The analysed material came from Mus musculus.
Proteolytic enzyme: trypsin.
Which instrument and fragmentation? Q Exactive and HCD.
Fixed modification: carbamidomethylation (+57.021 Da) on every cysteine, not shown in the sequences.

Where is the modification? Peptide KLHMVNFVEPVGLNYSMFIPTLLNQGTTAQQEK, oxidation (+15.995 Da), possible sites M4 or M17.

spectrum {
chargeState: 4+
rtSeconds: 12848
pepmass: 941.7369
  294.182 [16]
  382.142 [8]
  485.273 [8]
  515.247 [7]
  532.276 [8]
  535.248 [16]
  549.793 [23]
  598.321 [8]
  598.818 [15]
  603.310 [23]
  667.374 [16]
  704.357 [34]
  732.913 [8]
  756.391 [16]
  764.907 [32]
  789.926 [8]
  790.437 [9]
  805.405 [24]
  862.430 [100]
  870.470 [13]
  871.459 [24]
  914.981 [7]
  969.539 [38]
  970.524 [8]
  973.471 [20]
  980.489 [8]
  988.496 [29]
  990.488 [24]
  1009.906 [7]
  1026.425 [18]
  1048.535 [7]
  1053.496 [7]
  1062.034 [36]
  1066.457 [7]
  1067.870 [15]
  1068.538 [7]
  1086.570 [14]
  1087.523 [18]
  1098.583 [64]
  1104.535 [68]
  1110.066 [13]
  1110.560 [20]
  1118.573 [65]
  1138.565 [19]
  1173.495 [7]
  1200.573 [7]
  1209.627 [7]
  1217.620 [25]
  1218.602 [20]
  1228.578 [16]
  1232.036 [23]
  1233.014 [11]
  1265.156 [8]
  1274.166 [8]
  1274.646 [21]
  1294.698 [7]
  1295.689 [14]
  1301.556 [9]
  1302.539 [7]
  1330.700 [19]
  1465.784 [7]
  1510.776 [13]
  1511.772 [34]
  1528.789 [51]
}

Supporting ion data: b(15)++ at 871.459, b(8) at 969.539 and b(9) at 1098.583. Fit: M17, not M4. M17 is the site: KLHMVNFVEPVGLNYSM(ox)FIPTLLNQGTTAQQEK.

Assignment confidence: 99%
Interpreted peaks: 532.276 y(4) | 603.310 y(5) | 704.357 y(6) | 805.405 y(7) | 862.430 y(8) | 990.488 y(9) | 1104.535 y(10) | 1217.620 y(11) | 1330.700 y(12) | 1528.789 y(14) | 764.907 y(14)++ | 870.470 b(7) | 969.539 b(8) | 485.273 b(8)++ | 1098.583 b(9) | 549.793 b(9)++ | 598.321 b(10)++ | 1294.698 b(11) | 732.913 b(13)++ | 789.926 b(14)++ | 871.459 b(15)++ | 914.981 b(16)++ | 988.496 b(17)++ | 1062.034 b(18)++ | 1118.573 b(19)++ | 1274.166 b(22)++ | 515.247 y(4)-NH3 | 973.471 y(9)-NH3 | 1200.573 y(11)-NH3 | 1510.776 y(14)-H2O | 1511.772 y(14)-NH3 | 756.391 y(14)-NH3++ | 1110.066 b(19)-NH3++ | 1265.156 b(22)-H2O++ | 382.142 SM(ox)F internal | 1110.560 b(19)-NH3++ 13C